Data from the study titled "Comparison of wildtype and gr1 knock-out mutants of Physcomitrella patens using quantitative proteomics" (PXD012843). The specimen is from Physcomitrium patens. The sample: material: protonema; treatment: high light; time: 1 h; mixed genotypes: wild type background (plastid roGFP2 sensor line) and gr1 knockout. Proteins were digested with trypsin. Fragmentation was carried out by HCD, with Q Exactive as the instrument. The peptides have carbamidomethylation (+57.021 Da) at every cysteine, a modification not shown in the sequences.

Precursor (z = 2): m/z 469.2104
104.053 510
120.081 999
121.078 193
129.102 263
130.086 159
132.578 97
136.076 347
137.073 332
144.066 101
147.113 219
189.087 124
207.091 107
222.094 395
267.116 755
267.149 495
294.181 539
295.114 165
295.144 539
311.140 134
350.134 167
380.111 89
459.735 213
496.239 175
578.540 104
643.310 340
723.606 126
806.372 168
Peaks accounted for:
y1 +K: 147.113
y2 +F: 294.181
y4 +SD: 496.239
y5 +F: 643.310
y6 +Y: 806.372
b2 +MY: 295.114
y1-H2O: 129.102
y1-NH3: 130.086
a2: 267.116
internal YF: 311.140
internal FSD: 350.134
M immonium: 104.053
F immonium: 120.081
Y immonium: 136.076
Candidate: MYFSDFK
Certainty: 99%
Chemical formula: C45H60N8O12S | Precursor mass error: +1.2 ppm | Backbone bonds with an ion: 5 of 6 | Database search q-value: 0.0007 | Precursor neutral mass: 936.406 Da | Residues the ladder does not order: S4-D5